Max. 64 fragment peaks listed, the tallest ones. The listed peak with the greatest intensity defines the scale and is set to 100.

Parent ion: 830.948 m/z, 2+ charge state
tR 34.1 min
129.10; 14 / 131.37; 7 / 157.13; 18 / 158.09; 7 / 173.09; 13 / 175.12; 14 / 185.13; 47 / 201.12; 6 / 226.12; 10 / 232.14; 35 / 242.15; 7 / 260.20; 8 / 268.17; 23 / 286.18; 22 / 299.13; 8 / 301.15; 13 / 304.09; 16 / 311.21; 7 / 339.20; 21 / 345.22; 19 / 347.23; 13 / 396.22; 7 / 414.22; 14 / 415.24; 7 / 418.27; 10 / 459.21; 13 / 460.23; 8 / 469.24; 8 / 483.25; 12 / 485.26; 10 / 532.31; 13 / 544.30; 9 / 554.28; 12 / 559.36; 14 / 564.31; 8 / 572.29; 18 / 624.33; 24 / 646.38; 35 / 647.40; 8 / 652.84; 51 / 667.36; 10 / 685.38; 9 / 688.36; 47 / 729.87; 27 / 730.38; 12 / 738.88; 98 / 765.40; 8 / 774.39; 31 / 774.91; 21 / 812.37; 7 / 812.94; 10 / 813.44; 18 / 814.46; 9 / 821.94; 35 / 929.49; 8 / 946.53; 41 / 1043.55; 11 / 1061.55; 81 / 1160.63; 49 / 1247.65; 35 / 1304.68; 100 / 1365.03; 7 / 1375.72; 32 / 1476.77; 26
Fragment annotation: 1304.68 [y13], 738.88 [y15(2+)], 1061.55 [y10], 652.84 [y13(2+)], 1160.63 [y11], 185.13 [b2], 688.36 [y14(2+)], 946.53 [y9], 1247.65 [y12], 821.94 [parent-18(2+)], 646.38 [y6], 232.14 [y2], 1375.72 [y14], 1476.77 [y15], 624.33 [y12(2+)], 268.17 [b3-18], 286.18 [b3], 339.20 [b4-18], 345.22 [y3], 157.13 [a2], 559.36 [y5], 175.12 [y1], 301.15 [DGK internal], 173.09 [AT internal], 483.25 [b6-18], 1043.55 [y10-18], 765.40 [y16-18(2+)], 929.49 [y9-17], 396.22 [b5-18], 812.37 [b9-18], 158.09 [y1-17]
First choice: IATAGSVDDGKSTLIGR - firm
Mods: none
Formula: C69H121N21O26
Matched intensity: 71%
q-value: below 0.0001
Observed mass: 1659.881 Da
Order not shown by the fragments: I1-A2, D9-K11, T13-L14

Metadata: The sample comes from Maribacter sp. MAR_2009_72. Experimental condition: strain: MAR_2009_72 (DSM 29384); material: cells; medium: HaHa_100V with 0.3 g/L casamino acids; treatment: galactose; dose: 2 g/L; time: harvest at OD600 0.25. Proteins were cut into peptides with trypsin. The peptide ions were fragmented by HCD; the mass spectrometer was Q Exactive HF.